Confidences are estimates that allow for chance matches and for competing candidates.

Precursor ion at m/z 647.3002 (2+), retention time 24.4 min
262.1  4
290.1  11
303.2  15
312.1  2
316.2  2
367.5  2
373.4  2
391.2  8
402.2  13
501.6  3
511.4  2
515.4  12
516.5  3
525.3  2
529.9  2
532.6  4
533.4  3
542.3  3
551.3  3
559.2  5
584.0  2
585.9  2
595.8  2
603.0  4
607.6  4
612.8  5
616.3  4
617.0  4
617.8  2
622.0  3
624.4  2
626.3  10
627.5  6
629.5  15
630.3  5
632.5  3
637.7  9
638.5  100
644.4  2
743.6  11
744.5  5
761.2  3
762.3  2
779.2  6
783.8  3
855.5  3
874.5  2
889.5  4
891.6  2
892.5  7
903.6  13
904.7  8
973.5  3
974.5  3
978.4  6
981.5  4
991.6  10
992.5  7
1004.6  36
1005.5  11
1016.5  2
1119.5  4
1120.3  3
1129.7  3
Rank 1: C(+57.02)ETC(+57.02)VELVQR - secure, 99%
PTMs: carbamidomethylation on C1 and carbamidomethylation on C4
Intensity explained: 70%
Bond coverage: 8 of 9
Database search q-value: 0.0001
Fragment ions: 262.1 (a2), 290.1 (b2), 303.2 (y2), 391.2 (b3), 402.2 (y3), 515.4 (y4), 516.5 (y4 M+1), 551.3 (b4), 626.3 (y5-H2O), 638.5 (precursor-H2O^2+), 644.4 (y5), 743.6 (y6), 744.5 (y6 M+1), 761.2 (b6-H2O), 779.2 (b6), 874.5 (b7-H2O), 892.5 (b7), 903.6 (y7), 904.7 (y7 M+1), 973.5 (b8-H2O), 991.6 (b8), 992.5 (b8 M+1), 1004.6 (y8), 1005.5 (y8 M+1), 1119.5 (b9), 1120.3 (b9 M+1)

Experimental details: Species sampled: Eubacterium limosum. Experimental condition: strain: ATCC 8486; genome: CP019962.1; material: cells; treatment: gamma-butyrobetaine as growth substrate; dose: 50 mM; medium: defined anaerobic low salt medium. The proteins had been digested by trypsin. Data acquired on Orbitrap Fusion. MS2 resolution: low (0.5 m/z tolerance).